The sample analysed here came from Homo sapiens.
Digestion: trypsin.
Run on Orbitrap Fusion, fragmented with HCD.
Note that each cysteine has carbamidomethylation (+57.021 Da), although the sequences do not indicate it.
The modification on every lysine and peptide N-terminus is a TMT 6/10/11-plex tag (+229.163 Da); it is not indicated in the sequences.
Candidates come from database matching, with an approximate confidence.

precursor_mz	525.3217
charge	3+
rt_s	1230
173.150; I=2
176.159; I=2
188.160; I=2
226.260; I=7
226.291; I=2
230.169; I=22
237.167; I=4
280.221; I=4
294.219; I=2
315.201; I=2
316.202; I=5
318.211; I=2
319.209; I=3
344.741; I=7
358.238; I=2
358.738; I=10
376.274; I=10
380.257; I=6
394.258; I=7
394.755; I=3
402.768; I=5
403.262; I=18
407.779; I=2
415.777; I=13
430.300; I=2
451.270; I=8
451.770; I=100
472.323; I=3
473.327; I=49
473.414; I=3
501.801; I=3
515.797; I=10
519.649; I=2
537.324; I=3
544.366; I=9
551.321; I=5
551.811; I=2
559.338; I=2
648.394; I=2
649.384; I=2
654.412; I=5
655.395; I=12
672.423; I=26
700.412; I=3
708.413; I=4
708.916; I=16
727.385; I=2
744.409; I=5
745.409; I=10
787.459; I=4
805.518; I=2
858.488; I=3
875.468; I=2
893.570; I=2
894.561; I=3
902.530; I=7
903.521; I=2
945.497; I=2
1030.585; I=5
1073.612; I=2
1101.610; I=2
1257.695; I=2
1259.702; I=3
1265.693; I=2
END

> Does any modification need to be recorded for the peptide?
Yes, it bears deamidation on N4.

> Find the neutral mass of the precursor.
1572.943 Da [(m/z − 1.00728) × 3].

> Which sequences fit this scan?
1. KEAN(+0.98)QAPK (99%)

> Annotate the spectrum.
mz,ion
376.274,y1
473.327,y2
237.167,y2^2+
544.366,y3
672.423,y4
787.459,y5
858.488,y6
294.219,b1^2+
358.738,b2^2+
394.258,b3^2+
902.530,b4
451.770,b4^2+
1030.585,b5
515.797,b5^2+
1101.610,b6
551.321,b6^2+
654.412,y4-H2O
655.395,y4-NH3
519.649,parent-NH3^3+
230.169,whole tag

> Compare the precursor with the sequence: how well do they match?
The expected m/z is 525.3221, making the error -0.7 ppm.

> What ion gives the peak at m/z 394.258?
m/z 394.258 represents b3^2+, namely the first 3 residues (KEA), charge 2+.

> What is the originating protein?
Leucine-rich repeat-containing protein 59 (LRRC59, Q96AG4), residues 219 to 226.

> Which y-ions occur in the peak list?
y1, y2, y3, y4, y5 and y6.